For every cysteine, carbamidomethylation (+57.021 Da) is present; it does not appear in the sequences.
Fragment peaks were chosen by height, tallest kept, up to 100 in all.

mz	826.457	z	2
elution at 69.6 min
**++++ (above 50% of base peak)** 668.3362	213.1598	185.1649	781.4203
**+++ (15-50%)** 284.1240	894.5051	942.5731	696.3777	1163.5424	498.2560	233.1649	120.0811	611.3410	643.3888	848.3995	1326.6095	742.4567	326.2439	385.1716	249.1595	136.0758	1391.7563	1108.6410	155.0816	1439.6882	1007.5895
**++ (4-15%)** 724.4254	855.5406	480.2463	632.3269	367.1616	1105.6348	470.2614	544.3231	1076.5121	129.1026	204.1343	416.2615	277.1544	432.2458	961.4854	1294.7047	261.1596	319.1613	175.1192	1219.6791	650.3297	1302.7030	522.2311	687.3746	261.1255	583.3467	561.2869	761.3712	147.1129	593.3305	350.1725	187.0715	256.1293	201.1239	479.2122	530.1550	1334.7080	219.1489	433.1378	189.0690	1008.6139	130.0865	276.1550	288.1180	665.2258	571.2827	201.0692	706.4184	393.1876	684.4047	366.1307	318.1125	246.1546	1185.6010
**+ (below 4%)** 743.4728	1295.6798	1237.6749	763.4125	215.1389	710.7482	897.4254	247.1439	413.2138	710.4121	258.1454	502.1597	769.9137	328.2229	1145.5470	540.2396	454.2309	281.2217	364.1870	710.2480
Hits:
1. LFPGETLIIPTGHEK 0.99
Mods: none
Calculated monoisotopic mass: 1650.8981 Da
Matched intensity: 43%
Cleavages seen: 13 of 14
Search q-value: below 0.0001
Protein: Xaa-Pro aminopeptidase (pepP, Q1DAR8)
Protein positions: 83-97
Observed mass: 1650.899 Da
Order not fixed by the main ion series: T11-G12
Ions assigned:
  147.11 y1+
  276.16 y2+
  413.21 y3+
  571.28 y5+
  668.34 y6+
  781.42 y7+
  894.51 y8+
  1007.59 y9+
  1108.64 y10+
  1237.67 y11+
  1294.70 y12+
  1391.76 y13+
  696.38 y13++
  769.91 y14++
  261.16 b2+
  129.10 y1-H2O+
  130.09 y1-NH3+
  258.15 y2-H2O+
  650.33 y6-H2O+
  763.41 y7-H2O+
  1219.68 y11-H2O+
  687.37 y13-H2O++
  233.16 a2+
  256.13 int. PTG
  284.12 int. PGE
  288.12 int. GET
  328.22 int. TLI
  385.17 int. PGET
  393.19 int. PTGH
  498.26 int. PGETL
  522.23 int. PTGHE
  611.34 int. PGETLI
  120.08 imm. F
Likely co-fragmented peptide: MGEDNYSLVVQGLAR, 2+, precursor 826.41. Ions: y1+ 175.12, b2+ 189.07, y2+ 246.15, b3+ 318.11, y4+ 416.26, b4+ 433.14, y5+ 544.32, y6+ 643.39, b6+ 710.25, y7+ 742.46, y8+ 855.54, y9+ 942.57, y10+ 1105.63, y12+ 1334.71

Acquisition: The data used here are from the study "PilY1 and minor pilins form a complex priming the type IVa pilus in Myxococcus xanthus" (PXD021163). Sample source (organism): Myxococcus xanthus DK 1622. The sample: strain: DK1622 derivative. Digestion of the proteins employed trypsin. Instrument = Q Exactive.